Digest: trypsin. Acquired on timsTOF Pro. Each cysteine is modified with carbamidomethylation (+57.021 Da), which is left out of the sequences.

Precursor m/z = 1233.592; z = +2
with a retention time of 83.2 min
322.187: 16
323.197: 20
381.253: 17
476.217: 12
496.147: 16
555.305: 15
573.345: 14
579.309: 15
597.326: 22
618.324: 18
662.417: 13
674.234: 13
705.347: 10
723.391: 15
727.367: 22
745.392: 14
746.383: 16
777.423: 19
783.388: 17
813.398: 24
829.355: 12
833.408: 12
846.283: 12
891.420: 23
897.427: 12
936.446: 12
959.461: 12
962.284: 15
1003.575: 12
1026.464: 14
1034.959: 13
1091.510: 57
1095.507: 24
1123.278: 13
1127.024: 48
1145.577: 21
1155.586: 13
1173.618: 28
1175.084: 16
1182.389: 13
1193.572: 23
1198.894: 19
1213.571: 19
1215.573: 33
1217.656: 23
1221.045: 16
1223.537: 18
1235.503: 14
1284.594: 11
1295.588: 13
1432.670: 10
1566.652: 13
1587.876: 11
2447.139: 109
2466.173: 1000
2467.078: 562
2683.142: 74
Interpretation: TLALNTCGTQLEEEEDNLIFR
ID confidence: 60%
Next best: PMRPPPTQHRSSSSSSSGVGSPSR (10%)
Neutral mass: 2465.169 Da
Identified fragments for the leading candidate: 322.187 y2, 777.423 y6, 381.253 b4-H2O, 597.326 b6-NH3, 813.398 b8-H2O, 1155.586 b11-H2O, 2466.173 prec